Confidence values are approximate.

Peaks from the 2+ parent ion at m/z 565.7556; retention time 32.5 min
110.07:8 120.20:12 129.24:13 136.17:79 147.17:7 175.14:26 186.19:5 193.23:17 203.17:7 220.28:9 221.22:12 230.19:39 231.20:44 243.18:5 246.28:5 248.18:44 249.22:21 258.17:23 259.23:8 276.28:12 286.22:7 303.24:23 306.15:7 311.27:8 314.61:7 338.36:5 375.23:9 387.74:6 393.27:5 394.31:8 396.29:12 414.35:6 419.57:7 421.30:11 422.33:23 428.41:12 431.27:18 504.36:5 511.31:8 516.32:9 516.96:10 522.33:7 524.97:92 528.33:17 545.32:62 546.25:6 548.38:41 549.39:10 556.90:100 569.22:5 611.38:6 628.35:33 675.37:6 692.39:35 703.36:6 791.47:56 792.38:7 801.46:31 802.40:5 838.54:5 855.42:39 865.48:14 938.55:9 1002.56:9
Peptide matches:
  QFYM[Oxidation]NQQR (99%)
Modifications: oxidation on M4 | Precursor error: -0.7 ppm | Cleavages seen: 7 of 7 | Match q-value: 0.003 | Precursor neutral mass: 1129.497 Da | Residues whose order the peaks leave open: none
What each peak is: 120.20 (Imm-F), 136.17 (Imm-Y), 175.14 (y1), 248.18 (a2), 258.17 (b2-H2O), 276.28 (b2), 286.22 (y2-NH3), 303.24 (y2), 414.35 (y3-NH3), 421.30 (b3-H2O), 422.33 (b3-NH3), 428.41 (y6²⁺), 431.27 (y3), 528.33 (y4-NH3), 545.32 (y4), 546.25 (y4 isotope), 556.90 (p-H2O²⁺), 569.22 (b4-NH3), 675.37 (y5-NH3), 692.39 (y5), 855.42 (y6), 1002.56 (y7)

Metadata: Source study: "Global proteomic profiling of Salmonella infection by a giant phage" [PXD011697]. Experimental condition: organism: Salmonella enterica serovar Typhimurium; material: cells; medium: M9CA medium with glucose. The enzyme used for digestion was trypsin. Acquisition instrument: Orbitrap Fusion Lumos. Expect fragment mass errors of up to 0.5 m/z.